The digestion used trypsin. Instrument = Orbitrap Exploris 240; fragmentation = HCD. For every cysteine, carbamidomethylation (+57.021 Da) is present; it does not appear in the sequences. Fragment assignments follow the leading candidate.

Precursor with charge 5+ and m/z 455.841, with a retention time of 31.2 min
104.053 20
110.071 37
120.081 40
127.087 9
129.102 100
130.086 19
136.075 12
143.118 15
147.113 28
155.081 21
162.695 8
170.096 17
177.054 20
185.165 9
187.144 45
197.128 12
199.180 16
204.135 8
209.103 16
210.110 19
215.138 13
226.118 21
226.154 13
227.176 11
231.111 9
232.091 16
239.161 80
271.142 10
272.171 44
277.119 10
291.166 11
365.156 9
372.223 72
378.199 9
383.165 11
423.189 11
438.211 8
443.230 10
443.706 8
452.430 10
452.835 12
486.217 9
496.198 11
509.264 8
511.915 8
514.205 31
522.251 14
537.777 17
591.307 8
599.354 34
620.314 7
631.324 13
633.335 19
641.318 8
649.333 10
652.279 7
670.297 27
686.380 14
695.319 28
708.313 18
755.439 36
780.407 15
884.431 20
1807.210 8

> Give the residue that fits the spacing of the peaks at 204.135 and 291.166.
They sit 87.031 apart, and that matches serine (S) (residue mass 87.032).

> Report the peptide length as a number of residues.
Residues: 21.

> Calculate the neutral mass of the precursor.
(m/z − 1.00728) × 5 = 2274.169 Da.

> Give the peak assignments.
y1 147.113
y2 204.135
y3 291.166
y4 378.199
y6 522.251
y8 708.313
y9++ 423.189
y18+++ 641.318
b2 226.154
b6++ 372.223
b17+++ 633.335
y1-H2O 129.102
y1-NH3 130.086
parent-NH3^5 452.430
internal GSS 232.091
imm(M) 104.053
imm(H) 110.071
imm(F) 120.081

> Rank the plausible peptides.
KPKFELGKLM(+15.99)ELHGEGSSSGK
P(correct): 99%